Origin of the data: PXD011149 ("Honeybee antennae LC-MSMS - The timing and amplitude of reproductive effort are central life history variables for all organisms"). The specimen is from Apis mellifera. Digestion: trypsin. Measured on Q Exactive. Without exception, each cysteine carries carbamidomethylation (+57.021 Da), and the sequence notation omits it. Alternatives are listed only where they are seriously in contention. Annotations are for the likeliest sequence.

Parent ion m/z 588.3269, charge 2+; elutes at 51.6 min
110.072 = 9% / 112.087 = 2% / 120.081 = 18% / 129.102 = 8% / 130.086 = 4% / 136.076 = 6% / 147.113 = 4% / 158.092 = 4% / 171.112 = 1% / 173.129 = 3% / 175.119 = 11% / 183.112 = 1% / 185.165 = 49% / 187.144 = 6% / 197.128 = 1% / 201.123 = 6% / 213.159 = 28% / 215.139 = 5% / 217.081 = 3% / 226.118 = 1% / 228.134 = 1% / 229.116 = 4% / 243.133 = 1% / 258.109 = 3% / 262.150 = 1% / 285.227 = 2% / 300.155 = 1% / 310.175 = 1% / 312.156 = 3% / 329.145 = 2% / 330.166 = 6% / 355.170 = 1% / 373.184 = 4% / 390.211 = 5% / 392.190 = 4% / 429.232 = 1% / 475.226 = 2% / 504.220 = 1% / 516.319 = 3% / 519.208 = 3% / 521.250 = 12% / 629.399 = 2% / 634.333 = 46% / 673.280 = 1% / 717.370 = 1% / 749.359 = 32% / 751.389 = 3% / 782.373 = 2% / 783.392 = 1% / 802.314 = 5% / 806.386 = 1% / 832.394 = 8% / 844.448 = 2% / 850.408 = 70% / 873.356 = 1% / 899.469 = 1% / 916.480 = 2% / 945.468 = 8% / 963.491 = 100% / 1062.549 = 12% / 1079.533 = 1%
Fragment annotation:
ion	m/z
y1 +R	175.119
y2 +S	262.150
y3 +Q	390.211
y4 +M	521.250
y5 +L	634.333
y6 +D	749.359
y7 +T	850.408
y8 +I	963.491
b2 +IV	213.159
y1-17	158.092
y3-17	373.184
y4-17	504.220
y7-18	832.394
a2	185.165
internal IT-28	187.144
internal IT-18	197.128
internal DL-28	201.123
internal IT	215.139
internal TD	217.081
internal DL	229.116
internal ITD-18	312.156
internal ITD	330.166
internal VITD	429.232
immonium R-17	112.087
Call: IVITDLMQSR [0.99]
PTMs: none
Molecular formula: C50H90N14O16S
Calculated mass: 1174.6380 Da
Error: +1.1 ppm
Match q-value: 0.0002
Organism: Apis mellifera
Observed mass: 1174.639 Da